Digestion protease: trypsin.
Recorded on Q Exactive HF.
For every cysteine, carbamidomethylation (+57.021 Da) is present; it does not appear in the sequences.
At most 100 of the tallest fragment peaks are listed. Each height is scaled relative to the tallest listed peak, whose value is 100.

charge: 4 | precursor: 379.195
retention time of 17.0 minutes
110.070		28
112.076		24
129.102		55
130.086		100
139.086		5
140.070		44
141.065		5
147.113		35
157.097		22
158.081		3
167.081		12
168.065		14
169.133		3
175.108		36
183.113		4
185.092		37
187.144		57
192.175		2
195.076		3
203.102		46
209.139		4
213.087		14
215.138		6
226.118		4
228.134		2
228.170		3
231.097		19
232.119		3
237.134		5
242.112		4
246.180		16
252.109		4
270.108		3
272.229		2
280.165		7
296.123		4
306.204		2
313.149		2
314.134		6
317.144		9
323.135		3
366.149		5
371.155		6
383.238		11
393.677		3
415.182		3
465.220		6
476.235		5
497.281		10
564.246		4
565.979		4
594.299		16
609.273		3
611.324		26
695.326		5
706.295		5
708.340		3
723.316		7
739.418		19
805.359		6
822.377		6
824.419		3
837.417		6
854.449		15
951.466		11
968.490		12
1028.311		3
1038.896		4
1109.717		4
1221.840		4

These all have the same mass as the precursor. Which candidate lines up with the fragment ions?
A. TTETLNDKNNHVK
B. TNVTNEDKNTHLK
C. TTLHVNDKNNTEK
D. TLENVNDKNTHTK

Option A. The counts of b and y ions that match are 9 for A, 1 for B, 2 for C and 2 for D.

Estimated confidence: 99%
Assignments: 110.070 = imm(H) | 129.102 = y1-H2O | 130.086 = y1-NH3 | 147.113 = y1 | 175.108 = a2 | 185.092 = b2-H2O | 187.144 = int. TL-CO | 203.102 = b2 | 209.139 = int. HV-CO | 213.087 = int. TE-H2O | 215.138 = int. TL | 228.134 = int. LN | 228.170 = y2-H2O | 231.097 = int. TE | 237.134 = int. HV | 246.180 = y2 | 252.109 = int. NH | 314.134 = b3-H2O | 366.149 = int. NNH | 383.238 = y3 | 415.182 = b4-H2O | 465.220 = int. NNHV | 476.235 = y8-NH3^2 | 497.281 = y4 | 594.299 = y5-NH3 | 611.324 = y5 | 739.418 = y6 | 837.417 = y7-NH3 | 854.449 = y7 | 951.466 = y8-NH3 | 968.490 = y8